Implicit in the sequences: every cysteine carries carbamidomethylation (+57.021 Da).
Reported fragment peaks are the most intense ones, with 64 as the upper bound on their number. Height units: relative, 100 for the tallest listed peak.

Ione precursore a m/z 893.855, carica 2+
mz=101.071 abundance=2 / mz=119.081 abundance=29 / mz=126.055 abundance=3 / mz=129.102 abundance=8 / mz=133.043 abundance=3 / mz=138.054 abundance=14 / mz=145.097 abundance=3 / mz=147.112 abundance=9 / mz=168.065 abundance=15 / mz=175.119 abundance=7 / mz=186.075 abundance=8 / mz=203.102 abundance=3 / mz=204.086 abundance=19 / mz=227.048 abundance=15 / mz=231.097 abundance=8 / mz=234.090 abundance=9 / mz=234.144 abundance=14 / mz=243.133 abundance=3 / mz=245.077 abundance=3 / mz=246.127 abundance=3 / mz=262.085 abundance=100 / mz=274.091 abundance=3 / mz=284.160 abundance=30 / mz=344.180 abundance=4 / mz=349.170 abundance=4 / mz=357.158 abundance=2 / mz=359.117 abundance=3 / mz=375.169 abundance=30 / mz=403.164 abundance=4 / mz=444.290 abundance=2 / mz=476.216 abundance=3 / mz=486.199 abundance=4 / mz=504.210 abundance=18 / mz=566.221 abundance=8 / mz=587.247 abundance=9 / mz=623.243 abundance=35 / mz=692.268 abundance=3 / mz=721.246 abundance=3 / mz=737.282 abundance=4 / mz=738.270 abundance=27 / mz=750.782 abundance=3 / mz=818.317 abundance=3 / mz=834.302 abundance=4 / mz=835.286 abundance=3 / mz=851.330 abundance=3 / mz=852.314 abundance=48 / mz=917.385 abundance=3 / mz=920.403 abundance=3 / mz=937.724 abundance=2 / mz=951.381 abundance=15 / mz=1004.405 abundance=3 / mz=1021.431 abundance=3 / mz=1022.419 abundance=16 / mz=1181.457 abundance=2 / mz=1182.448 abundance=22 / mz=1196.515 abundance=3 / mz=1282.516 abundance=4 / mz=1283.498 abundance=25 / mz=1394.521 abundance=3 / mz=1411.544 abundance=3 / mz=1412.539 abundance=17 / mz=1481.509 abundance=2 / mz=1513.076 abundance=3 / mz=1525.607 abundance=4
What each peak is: 262.085: b2; 852.314: y8; 623.243: y6; 375.169: b3; 738.270: y7; 1283.498: y12; 1182.448: y11; 504.210: b4; 1412.539: y13; 1022.419: y10; 951.381: y9; 234.144: y2; 234.090: a2; 147.112: y1; 587.247: b5-H2O; 566.221: y5; 231.097: internal ET; 129.102: y1-H2O; 349.170: y3; 1525.607: y14; 834.302: y8-H2O; 344.180: internal IET; 403.164: internal CIE; 486.199: b4-H2O; 243.133: internal IE; 203.102: internal ET-CO; 476.216: a4; 1004.405: y10-H2O; 917.385: b8-H2O; 133.043: immonium C(cam); 818.317: b7-H2O; 835.286: y8-NH3; 1394.521: y13-H2O; 721.246: y7-NH3; 357.158: b3-H2O
ID: TCIETCAVNN(deam)GGCDSK (98%)
Theoretical neutral mass: 1785.6968 Da
Matched intensity: 71%
From protein: Signal peptide, CUB and EGF-like domain-containing protein 3 (SCUBE3, Q8IX30)
Protein's organism: Homo sapiens
Precursor neutral mass: 1785.695 Da
Residues whose order the peaks leave open: T1-C2, G12-C13

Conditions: Species of origin: Homo sapiens. Sample details: method: strong cation exchange fractionation; extract: strong cation exchange peptide fraction; fraction: SCX fraction 2. Protein cleavage by trypsin. Ions fragmented via HCD.